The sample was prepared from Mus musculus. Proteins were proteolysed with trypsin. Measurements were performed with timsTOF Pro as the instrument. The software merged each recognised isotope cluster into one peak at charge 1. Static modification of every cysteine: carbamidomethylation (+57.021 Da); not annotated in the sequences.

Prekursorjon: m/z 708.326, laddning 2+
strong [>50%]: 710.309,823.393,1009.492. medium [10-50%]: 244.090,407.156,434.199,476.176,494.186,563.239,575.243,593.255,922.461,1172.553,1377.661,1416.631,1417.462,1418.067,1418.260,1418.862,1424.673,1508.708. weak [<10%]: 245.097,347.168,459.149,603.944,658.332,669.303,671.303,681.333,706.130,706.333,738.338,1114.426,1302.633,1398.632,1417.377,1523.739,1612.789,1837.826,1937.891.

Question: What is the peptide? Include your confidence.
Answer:
- DQYSVIFESGDR, probability 99%

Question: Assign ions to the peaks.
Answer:
* 244.090 = b2
* 347.168 = y3
* 407.156 = b3
* 434.199 = y4
* 476.176 = b4-H2O
* 494.186 = b4
* 563.239 = y5
* 575.243 = b5-H2O
* 593.255 = b5
* 706.333 = b6
* 710.309 = y6
* 823.393 = y7
* 922.461 = y8
* 1009.492 = y9
* 1172.553 = y10

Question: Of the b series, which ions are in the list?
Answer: b2, b3, b4, b5 and b6.